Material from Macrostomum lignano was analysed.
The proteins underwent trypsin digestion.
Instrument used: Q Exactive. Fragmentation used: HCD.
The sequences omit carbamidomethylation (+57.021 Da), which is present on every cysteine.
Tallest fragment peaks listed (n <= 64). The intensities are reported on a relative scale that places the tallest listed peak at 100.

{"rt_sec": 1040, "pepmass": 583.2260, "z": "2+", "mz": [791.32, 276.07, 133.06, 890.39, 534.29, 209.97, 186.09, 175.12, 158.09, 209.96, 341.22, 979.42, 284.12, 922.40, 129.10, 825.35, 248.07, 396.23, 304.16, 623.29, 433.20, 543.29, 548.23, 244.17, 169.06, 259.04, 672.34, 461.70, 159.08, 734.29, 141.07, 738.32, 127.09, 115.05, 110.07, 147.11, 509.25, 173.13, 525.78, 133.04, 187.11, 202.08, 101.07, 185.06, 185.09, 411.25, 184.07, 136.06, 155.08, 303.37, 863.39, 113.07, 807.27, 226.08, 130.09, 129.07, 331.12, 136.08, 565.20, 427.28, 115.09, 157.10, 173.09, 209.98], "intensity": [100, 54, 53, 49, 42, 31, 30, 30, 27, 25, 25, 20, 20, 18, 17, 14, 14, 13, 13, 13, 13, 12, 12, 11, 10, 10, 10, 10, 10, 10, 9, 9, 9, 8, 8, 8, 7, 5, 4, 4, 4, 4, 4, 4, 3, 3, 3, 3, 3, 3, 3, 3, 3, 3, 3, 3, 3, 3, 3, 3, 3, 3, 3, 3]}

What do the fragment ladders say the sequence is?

Precursor neutral mass is 1164.437 Da (m/z 583.2260, charge state 2+).

y-ion ladder, read starting at the C-terminus, from H2O plus a proton (19.018):
y1 175.12: +156.10 = R
y2 304.16: +129.04 = E
y3 433.20: +129.04 = E
y4 548.23: +115.03 = D
y 734.29: +186.06 = a gap that may be W, or A + D, or E + G (this step gives no order)
y 791.32: +57.03 = G
y 890.39: +99.07 = V
Whole peptide (MH+) minus the last y ion: 275.05 = a gap that may be C(+57.02) + D (this step gives no order)

Result: (275.05 Da)VG(186.06 Da)DEER, incomplete where a mass is shown.

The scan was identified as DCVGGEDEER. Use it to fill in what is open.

DC[Carbamidomethyl] accounts for the 275.05 gap (calc. 275.058).
GE accounts for the 186.06 gap (calc. 186.064).
Whole peptide: calculated 1164.435 Da, measured 1164.437.

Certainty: 99%
Peaks accounted for:
- 175.12: y1
- 304.16: y2
- 433.20: y3
- 548.23: y4
- 734.29: y6
- 791.32: y7
- 890.39: y8
- 276.07: b2
- 158.09: y1-17
- 248.07: a2
- 133.04: Imm-C(cam)
Probable second peptide in the scan: NAGPSDNGNYR, charge 2, m/z 582.76; its peaks: b2 186.09, y4 509.25, y5 623.29, y6 738.32, y7 825.35, y8 922.40, y9 979.42